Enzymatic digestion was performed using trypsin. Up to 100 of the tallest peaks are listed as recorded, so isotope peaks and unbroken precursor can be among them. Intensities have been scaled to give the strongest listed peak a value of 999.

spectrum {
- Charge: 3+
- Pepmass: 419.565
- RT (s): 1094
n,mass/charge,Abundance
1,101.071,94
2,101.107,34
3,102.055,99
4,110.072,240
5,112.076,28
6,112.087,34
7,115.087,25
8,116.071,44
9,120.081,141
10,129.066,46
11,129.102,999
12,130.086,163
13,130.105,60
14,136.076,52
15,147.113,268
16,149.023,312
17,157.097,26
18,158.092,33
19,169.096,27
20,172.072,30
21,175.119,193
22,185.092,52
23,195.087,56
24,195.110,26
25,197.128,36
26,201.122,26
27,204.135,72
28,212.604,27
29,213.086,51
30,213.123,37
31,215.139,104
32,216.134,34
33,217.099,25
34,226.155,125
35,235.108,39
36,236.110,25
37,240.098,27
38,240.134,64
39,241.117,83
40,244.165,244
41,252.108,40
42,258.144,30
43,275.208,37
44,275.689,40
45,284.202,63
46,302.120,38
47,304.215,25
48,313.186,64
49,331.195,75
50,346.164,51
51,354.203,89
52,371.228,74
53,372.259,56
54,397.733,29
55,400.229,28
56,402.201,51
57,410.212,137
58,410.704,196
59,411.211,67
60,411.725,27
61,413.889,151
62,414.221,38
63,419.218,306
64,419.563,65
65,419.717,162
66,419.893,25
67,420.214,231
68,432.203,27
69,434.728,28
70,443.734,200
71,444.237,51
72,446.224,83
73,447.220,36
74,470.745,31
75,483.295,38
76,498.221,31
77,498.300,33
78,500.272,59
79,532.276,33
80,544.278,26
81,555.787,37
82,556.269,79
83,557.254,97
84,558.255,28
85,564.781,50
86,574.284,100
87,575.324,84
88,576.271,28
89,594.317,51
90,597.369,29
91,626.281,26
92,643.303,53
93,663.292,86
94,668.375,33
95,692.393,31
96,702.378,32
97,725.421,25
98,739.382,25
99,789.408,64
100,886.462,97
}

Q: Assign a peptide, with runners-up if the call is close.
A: KELPSKQDSPK
Match confidence: 99%
Runners-up: none found

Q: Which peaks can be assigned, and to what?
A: 147.11 = y1 +K, 244.17 = y2 +P, 331.20 = y3 +S, 446.22 = y4 +D, 574.28 = y5 +Q, 702.38 = y6 +K, 789.41 = y7 +S, 886.46 = y8 +P, 443.73 = y8(2+), 500.27 = y9(2+) +L, 258.14 = b2 +KE, 371.23 = b3 +L, 555.79 = b10(2+), 129.10 = y1-H2O, 130.09 = y1-NH3, 226.16 = y2-H2O, 313.19 = y3-H2O, 157.10 = y3-H2O(2+), 556.27 = y5-H2O, 557.25 = y5-NH3, 434.73 = y8-H2O(2+), 240.13 = b2-H2O, 241.12 = b2-NH3, 354.20 = b3-NH3, 101.11 = a1, 413.89 = prec-NH3(3+), 419.56 = prec(3+), 643.30 = int. PSKQDS, 101.07 = imm. Q, 102.06 = imm. E, 130.11 = y1-H2O+i, 414.22 = prec-NH3(3+)+i, 444.24 = y8(2+)+i, 558.26 = y5-NH3+i

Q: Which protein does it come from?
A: Protein piccolo (Pclo, Q9QYX7), residues 628 to 638.

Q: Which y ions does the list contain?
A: y1, y2, y3, y4, y5, y6, y7, y8 and y9.

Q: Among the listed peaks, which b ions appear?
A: b2, b3 and b10.